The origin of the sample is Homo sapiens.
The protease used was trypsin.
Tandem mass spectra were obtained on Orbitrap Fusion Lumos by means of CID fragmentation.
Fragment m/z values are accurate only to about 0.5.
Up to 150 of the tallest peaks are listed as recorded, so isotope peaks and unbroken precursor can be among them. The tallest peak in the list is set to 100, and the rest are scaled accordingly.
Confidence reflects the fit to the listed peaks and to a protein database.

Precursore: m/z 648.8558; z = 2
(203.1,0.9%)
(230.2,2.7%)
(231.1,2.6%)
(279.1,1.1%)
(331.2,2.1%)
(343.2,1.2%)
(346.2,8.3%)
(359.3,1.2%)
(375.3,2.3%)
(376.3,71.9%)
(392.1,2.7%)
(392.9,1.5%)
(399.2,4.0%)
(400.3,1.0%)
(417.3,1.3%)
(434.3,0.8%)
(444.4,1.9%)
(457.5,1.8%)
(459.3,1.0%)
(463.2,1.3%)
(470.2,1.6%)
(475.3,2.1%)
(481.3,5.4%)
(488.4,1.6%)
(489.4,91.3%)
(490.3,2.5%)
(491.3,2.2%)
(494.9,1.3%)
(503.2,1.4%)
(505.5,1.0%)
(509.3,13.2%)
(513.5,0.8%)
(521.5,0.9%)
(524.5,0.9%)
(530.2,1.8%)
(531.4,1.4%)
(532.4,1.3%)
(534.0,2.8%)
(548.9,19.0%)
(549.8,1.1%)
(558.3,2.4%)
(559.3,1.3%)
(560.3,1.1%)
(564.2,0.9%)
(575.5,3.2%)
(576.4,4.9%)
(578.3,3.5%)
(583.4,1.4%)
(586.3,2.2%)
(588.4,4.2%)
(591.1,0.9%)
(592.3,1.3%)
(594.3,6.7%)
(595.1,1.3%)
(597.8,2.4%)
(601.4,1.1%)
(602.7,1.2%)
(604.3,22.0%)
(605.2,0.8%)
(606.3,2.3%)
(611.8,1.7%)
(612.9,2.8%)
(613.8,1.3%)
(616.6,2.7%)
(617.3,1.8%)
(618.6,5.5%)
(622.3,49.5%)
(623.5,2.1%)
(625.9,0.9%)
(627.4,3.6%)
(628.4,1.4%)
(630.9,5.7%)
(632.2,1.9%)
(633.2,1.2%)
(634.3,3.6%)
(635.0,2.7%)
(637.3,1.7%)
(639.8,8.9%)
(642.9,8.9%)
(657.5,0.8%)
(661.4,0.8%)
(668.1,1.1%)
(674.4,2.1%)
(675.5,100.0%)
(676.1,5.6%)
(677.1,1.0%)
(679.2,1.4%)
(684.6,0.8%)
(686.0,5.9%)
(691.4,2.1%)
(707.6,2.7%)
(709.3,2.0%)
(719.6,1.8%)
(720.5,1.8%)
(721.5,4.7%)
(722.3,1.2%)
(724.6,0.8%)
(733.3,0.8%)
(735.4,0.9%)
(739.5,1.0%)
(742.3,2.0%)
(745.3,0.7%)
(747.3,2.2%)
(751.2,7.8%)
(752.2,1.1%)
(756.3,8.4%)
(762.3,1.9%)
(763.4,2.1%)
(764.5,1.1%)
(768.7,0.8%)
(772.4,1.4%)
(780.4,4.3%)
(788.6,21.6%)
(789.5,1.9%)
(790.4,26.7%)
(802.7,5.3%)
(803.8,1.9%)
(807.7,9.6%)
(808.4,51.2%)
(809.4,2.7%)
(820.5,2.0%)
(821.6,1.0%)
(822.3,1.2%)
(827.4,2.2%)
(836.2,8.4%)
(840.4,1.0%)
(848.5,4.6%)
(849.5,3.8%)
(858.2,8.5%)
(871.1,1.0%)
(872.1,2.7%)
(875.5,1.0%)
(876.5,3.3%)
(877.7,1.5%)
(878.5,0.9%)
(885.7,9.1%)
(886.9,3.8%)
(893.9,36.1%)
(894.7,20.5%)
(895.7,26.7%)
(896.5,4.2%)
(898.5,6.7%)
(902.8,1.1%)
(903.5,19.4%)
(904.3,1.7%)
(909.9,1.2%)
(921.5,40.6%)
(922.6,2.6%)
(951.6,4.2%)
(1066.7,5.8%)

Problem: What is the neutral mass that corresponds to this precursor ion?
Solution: The m/z less the proton mass (1.00728), all multiplied by 2, is 1295.697 Da.

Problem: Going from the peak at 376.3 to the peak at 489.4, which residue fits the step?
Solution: The observed gap, 113.1, agrees with the residue mass of leucine or isoleucine (L/I), 113.1.

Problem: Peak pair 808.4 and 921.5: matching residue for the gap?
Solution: The difference is 113.1, which corresponds to leucine or isoleucine (L/I), residue mass 113.1.

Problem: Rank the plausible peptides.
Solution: TEDYLWLK[TMT6plex], probability 99%

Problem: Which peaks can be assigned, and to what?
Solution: 675.5: y3, 489.4: y2, 376.3: y1, 808.4: b6, 622.3: b5, 921.5: b7, 790.4: b6-H2O, 604.3: b5-H2O, 788.6: y4, 903.5: b7-H2O, 509.3: b4, 639.8: parent-H2O^2, 346.2: b3, 594.3: a5, 1066.7: y6, 780.4: a6, 951.6: y5, 809.4: b6+i, 922.6: b7+i, 490.3: y2+i, 623.5: b5+i, 789.5: y4+i, 904.3: b7-H2O+i, 605.2: b5-H2O+i